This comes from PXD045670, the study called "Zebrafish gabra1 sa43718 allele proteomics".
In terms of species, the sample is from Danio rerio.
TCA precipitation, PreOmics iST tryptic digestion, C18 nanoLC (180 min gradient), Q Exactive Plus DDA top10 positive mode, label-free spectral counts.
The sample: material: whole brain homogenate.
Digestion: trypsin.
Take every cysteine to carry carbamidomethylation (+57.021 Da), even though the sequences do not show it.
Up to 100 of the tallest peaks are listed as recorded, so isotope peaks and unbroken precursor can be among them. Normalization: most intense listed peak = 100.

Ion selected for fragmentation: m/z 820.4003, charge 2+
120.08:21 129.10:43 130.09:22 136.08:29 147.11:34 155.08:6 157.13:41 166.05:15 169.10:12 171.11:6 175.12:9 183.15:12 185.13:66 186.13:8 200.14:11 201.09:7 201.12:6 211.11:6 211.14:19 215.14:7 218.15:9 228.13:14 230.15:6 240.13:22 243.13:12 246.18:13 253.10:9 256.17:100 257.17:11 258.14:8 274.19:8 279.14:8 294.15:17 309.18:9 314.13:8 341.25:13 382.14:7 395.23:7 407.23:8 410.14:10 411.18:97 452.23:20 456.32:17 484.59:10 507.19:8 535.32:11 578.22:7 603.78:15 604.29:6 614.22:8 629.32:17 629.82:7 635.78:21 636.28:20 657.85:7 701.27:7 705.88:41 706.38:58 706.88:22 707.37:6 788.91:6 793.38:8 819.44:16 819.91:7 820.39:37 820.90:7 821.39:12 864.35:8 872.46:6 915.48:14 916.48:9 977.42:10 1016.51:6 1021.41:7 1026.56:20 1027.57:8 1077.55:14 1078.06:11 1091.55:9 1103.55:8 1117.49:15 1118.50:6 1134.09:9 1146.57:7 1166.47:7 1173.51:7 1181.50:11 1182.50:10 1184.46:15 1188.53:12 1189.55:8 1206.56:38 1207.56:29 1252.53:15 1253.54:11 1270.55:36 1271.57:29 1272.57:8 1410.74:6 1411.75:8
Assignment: EAM[Oxidation]EHPYFYPIVK
Reliability: 0.80
Not ruled out: something else (0.20)
Matched peaks:
- 120.08: immonium F
- 129.10: y1-H2O
- 130.09: y1-NH3
- 136.08: immonium Y
- 147.11: y1
- 201.09: b2
- 246.18: y2
- 341.25: y3-H2O
- 456.32: y4
- 614.22: b5
- 1021.41: b8
- 1026.56: y8
- 1027.57: y8 iso1
- 1166.47: b9-H2O
Probable second peptide in the scan: ALAIPGSSENEYIM[Oxidation]K, charge 2, m/z 819.91; its peaks: b2 185.13, b3 256.17, y2 294.15, y3 407.23, y10 1173.51, y11 1270.55